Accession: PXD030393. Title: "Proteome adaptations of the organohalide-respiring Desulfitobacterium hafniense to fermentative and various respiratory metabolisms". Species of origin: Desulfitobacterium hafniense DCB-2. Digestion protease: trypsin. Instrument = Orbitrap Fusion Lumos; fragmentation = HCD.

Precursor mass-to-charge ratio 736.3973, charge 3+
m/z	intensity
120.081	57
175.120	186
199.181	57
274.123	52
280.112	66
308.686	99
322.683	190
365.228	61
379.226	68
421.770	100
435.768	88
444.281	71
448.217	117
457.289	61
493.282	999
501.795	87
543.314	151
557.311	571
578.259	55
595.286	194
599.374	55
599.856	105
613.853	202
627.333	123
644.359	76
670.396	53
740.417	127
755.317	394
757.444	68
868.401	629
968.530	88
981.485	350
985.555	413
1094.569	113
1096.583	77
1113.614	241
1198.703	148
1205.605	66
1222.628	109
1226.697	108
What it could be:
  [TMT6plex]-REELLDQLILC[Carbamidomethyl]FGSER, probability 0.99
Mods: a TMT 6/10/11-plex tag on the N-terminus and carbamidomethylation on C11 | Calculated mass: 2206.1619 Da | Precursor error: +3.7 ppm | Share of listed intensity explained: 87% | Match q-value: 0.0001 | Protein: Uncharacterized protein (Dhaf_0245, B8G0P4) | Location: 114-129 | Protein's organism: Desulfitobacterium hafniense | Neutral mass: 2206.170 Da
Marked peaks:
120.081	57	Imm-F
175.120	186	y1
199.181	57	unknown
274.123	52	int LC[Carbamidomethyl]
280.112	66	unknown
308.686	99	unknown
322.683	190	b3++
365.228	61	unknown
379.226	68	b4++
421.770	100	unknown
435.768	88	b5++
444.281	71	unknown
448.217	117	y4
457.289	61	unknown
493.282	999	b6++
501.795	87	unknown
543.314	151	unknown
557.311	571	b7++
578.259	55	y5-NH3
595.286	194	y5
599.374	55	unknown
599.856	105	unknown
613.853	202	b8++
627.333	123	b3-NH3
644.359	76	b3
670.396	53	b9++
740.417	127	b4-NH3
755.317	394	y6
757.444	68	b4
868.401	629	y7
968.530	88	b6-NH3
981.485	350	y8
985.555	413	b6
1094.569	113	y9
1096.583	77	b7-NH3
1113.614	241	b7
1198.703	148	a8
1205.605	66	y10-NH3
1222.628	109	y10
1226.697	108	b8